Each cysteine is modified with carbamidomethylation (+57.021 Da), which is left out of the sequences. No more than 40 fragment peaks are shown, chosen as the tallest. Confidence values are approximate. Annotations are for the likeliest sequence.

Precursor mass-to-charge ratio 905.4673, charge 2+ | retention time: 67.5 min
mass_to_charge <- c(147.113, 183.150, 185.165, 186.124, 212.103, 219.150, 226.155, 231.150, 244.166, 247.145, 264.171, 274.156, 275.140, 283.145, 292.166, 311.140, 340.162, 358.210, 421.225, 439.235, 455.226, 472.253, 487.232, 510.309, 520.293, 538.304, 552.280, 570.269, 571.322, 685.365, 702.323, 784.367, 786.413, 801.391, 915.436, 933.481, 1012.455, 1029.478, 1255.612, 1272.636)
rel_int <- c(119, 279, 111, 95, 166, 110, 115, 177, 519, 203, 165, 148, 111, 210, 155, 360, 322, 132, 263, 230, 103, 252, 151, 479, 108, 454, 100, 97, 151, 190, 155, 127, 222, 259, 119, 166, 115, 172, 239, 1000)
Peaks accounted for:
| m/z | ion |
|---|---|
| 147.113 | y1 |
| 244.166 | y2 |
| 358.210 | y3 |
| 472.253 | y4 |
| 571.322 | y5 |
| 685.365 | y6 |
| 786.413 | y7 |
| 933.481 | y8 |
| 1272.636 | y11 |
| 292.166 | b2 |
| 439.235 | b3 |
| 538.304 | b4 |
| 226.155 | y2-H2O |
| 455.226 | y4-NH3 |
| 1255.612 | y11-NH3 |
| 274.156 | b2-H2O |
| 275.140 | b2-NH3 |
| 421.225 | b3-H2O |
| 520.293 | b4-H2O |
| 264.171 | a2 |
| 510.309 | a4 |
| 212.103 | int PN |
| 219.150 | int FV-CO |
| 247.145 | int FV |
| 283.145 | int YF-CO |
| 311.140 | int YF |
| 340.162 | int PNQ |
| 487.232 | int PNQF |
| 702.323 | int PNQFTN |
Plausible peptides:
1. KYFVPNQFTNVNNPK | 0.99
Theoretical neutral mass: 1808.9210 Da
Precursor mass error: -0.5 ppm
Explained intensity: 81%
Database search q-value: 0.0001
Protein: cysteine synthase (cysK, D5RBE8)
Residues: 136-150
Species: Fusobacterium nucleatum
Neutral mass: 1808.920 Da

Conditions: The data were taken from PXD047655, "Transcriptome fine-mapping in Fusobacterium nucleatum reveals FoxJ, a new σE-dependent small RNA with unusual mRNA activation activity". Organism(s): Fusobacterium nucleatum subsp. nucleatum ATCC 23726. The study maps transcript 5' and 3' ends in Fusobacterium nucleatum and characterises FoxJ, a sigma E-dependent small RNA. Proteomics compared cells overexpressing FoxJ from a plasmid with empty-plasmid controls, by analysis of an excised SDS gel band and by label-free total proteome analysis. Sample conditions: strain: ATCC 23726; material: cells; genome: NZ_CP028109.1. Digestion protease: trypsin. How were the spectra acquired? On Orbitrap Fusion, using HCD.